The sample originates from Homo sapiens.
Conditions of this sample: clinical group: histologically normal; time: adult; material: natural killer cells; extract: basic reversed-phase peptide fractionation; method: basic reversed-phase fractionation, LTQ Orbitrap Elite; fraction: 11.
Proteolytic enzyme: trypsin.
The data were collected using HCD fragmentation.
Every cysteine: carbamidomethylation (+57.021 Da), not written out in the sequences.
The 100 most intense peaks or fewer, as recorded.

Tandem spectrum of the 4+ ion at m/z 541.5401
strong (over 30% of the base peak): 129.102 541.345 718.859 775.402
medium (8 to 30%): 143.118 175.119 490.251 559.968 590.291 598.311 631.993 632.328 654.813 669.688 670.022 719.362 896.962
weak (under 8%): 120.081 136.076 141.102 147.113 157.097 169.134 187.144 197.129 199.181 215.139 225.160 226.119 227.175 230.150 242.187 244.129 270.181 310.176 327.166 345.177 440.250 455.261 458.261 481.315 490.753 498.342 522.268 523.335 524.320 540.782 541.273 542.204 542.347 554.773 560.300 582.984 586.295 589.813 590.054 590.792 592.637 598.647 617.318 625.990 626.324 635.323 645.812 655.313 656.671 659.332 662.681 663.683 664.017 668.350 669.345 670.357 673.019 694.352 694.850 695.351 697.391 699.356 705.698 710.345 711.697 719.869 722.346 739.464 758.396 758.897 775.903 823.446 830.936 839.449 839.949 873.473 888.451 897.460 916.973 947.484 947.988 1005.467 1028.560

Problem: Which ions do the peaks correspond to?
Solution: 129.102 is a1, 718.859 is y12²⁺, 775.402 is y13²⁺, 631.993 is y16³⁺, 654.813 is y11²⁺, 669.688 is y17³⁺, 490.251 is y8²⁺, 590.291 is y10²⁺, 559.968 is y14³⁺, 670.022 is y17³⁺ isotope, 632.328 is y16³⁺ isotope, 598.311 is y15³⁺, 175.119 is y1, 719.362 is y12²⁺ isotope, 896.962 is y15²⁺, 775.903 is y13²⁺ isotope, 157.097 is b1, 839.449 is y14²⁺, 655.313 is y11²⁺ isotope, 458.261 is LTDK internal, 947.484 is y16²⁺, 663.683 is b17³⁺, 244.129 is DK internal, 490.753 is y8²⁺ isotope, 897.460 is y15²⁺ isotope, 197.129 is LT-H2O internal, 187.144 is LT-CO internal, 664.017 is b17³⁺ isotope, 839.949 is y14²⁺ isotope, 215.139 is LT internal, 270.181 is b2, 722.346 is y6, 645.812 is y11-H2O²⁺, 522.268 is y4, 120.081 is immonium F, 560.300 is y14³⁺ isotope, 598.647 is y15³⁺ isotope, 590.792 is y10²⁺ isotope, 888.451 is y15-NH3²⁺, 554.773 is y9²⁺, 345.177 is TDK internal, 670.357 is y17³⁺ 2nd isotope, 327.166 is y8³⁺, 830.936 is y14-NH3²⁺, 710.345 is y12-NH3²⁺, 947.988 is y16²⁺ isotope, 719.869 is y12²⁺ 2nd isotope, 242.187 is a2

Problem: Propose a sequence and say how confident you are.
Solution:
  (+43.01)-ILTDKLKEAETRAEFAER (secure)

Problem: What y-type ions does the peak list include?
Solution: y1, y4, y6, y8, y9, y10, y11, y12, y13, y14, y15, y16 and y17.